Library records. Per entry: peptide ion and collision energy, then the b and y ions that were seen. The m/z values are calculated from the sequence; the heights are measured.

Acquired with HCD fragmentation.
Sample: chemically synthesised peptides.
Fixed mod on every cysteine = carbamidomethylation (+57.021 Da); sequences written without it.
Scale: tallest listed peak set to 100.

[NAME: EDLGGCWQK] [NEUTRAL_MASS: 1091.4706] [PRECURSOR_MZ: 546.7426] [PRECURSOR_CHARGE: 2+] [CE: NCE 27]
# m/e  Intensity  annotation
147.113  20  y1
245.077  32  b2
275.171  6  y2
311.144  1  y4++
368.166  5  y6++
415.182  1  b4
424.708  21  y7++
461.251  10  y3
482.221  1  y8++
621.281  11  y4
632.234  1  b6
678.303  33  y5
735.324  100  y6
818.314  1  b7
848.408  26  y7
946.372  1  b8
963.435  5  y8

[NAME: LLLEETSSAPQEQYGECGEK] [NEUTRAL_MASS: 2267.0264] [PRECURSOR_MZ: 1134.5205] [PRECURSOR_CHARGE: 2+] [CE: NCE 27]
# m/e  Intensity  annotation
147.113  1  y1
227.175  10  b2
276.155  1  y2
333.177  4  y3
340.259  4  b3
469.302  5  b4
493.208  8  y4
598.345  6  b5
622.250  2  y5
662.777  2  y11++
679.272  16  y6
698.296  1  y12++
699.392  5  b6
786.424  3  b7
835.852  1  y15++
842.335  11  y7
873.456  3  b8
900.373  1  y16++
944.494  7  b9
964.894  1  y17++
970.393  7  y8
1021.436  3  y18++
1099.436  5  y9
1169.605  1  b11
1227.495  1  y10
1298.647  1  b12
1324.547  100  y11
1395.584  21  y12
1426.706  1  b13
1482.617  15  y13
1569.649  14  y14
1589.769  1  b14
1670.696  10  y15
1799.739  5  y16
1928.781  2  y17
1935.864  1  b17

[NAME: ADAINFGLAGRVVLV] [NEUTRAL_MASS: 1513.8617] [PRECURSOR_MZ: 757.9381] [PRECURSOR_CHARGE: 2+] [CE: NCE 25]
# m/e  Intensity  annotation
118.086  3  y1
187.071  6  b2
231.170  76  y2
258.108  58  b3
330.239  9  y3
371.193  29  b4
429.307  3  y4
485.235  16  b5
515.824  1  y10++
543.788  47  b11++
572.846  2  y11++
585.408  6  y5
593.322  76  b12++
632.304  25  b6
642.430  47  y6
642.857  60  b13++
664.906  1  y13++
689.325  9  b7
699.399  27  b14++
713.467  57  y7
802.409  13  b8
826.551  18  y8
873.446  8  b9
883.572  100  y9
930.468  1  b10
1030.641  45  y10
1086.569  12  b11
1144.684  71  y11
1185.637  30  b12
1257.768  4  y12
1284.706  56  b13
1397.790  3  b14

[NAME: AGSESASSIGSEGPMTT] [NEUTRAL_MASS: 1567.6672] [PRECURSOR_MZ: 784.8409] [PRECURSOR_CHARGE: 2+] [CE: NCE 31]
# m/e  Intensity  annotation
120.066  18  y1
129.066  38  b2
216.098  100  b3
221.113  22  y2
345.140  63  b4
432.173  61  b5
449.206  29  y4
503.210  45  b6
506.228  16  y5
590.242  24  b7
677.274  16  b8
979.440  13  y10
1066.472  19  y11
1120.475  24  b13

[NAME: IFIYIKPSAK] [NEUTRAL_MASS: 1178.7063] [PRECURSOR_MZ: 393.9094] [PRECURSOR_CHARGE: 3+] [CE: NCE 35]
# m/e  Intensity  annotation
147.113  33  y1
218.150  10  y2
261.160  35  b2
305.182  6  y3
374.244  5  b3
402.235  100  y4
403.742  22  y7++
460.284  9  y8++
517.308  14  b9++
530.330  35  y5
643.414  27  y6
806.477  45  y7

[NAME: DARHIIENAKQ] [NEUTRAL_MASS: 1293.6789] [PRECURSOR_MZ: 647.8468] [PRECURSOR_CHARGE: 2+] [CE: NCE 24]
# m/e  Intensity  annotation
147.076  53  y1
187.071  4  b2
275.171  15  y2
460.251  8  y4
475.246  11  b8++
510.765  27  b9++
574.812  100  b10++
589.294  16  y5
590.333  42  y10++
593.315  9  b5
706.399  14  b6
835.442  9  b7
949.485  8  b8
1020.522  28  b9

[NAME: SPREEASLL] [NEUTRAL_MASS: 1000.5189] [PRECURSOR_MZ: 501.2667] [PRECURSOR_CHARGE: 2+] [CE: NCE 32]
# m/e  Intensity  annotation
132.102  33  y1
245.186  13  y2
300.143  2  b5++
335.661  3  b6++
341.193  2  b3
379.177  4  b7++
435.719  1  b8++
470.236  1  b4
599.278  15  b5
670.315  23  b6
757.348  100  b7
870.432  46  b8

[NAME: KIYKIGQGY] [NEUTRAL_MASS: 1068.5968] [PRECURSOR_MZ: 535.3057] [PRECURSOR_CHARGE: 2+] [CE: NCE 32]
# m/e  Intensity  annotation
182.081  13  y1
239.103  11  y2
242.186  9  b2
367.161  4  y3
405.250  19  b3
424.183  3  y4
533.345  3  b4
537.267  16  y5
646.429  4  b5
665.362  23  y6
828.425  100  y7
831.509  4  b7
888.530  3  b8
941.509  39  y8

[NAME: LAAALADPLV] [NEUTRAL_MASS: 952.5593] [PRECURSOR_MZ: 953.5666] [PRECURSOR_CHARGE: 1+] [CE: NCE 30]
# m/e  Intensity  annotation
185.128  21  b2
231.170  8  y2
256.166  62  b3
327.203  100  b4
328.223  62  y3
440.287  41  b5
443.250  20  y4
511.324  16  b6
514.287  2  y5
626.351  26  b7
627.371  2  y6
698.408  1  y7
723.404  5  b8
769.445  1  y8
836.488  4  b9

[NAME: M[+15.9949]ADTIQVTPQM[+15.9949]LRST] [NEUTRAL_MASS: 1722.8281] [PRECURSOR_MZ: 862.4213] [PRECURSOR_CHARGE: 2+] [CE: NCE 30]
# m/e  Intensity  annotation
219.080  33  b2
334.107  30  b3
363.199  9  y3
424.718  1  y7++
435.154  46  b4
475.242  1  y8++
476.283  6  y4
548.238  18  b5
623.318  6  y5
676.297  13  b6
751.377  2  y6
775.365  11  b7
848.429  100  y7
876.413  5  b8
949.477  85  y8
1048.546  42  y9
1176.604  66  y10
1289.688  12  y11
1390.736  8  y12
1505.763  5  y13

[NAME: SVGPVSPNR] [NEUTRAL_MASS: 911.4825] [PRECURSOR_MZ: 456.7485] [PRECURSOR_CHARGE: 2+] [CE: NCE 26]
# m/e  Intensity  annotation
175.119  31  y1
187.108  35  b2
237.127  14  y4++
244.129  12  b3
335.188  47  y6++
341.182  11  b4
363.698  77  y7++
386.215  19  y3
440.250  6  b5
473.247  48  y4
572.315  20  y5
669.368  20  y6
726.389  100  y7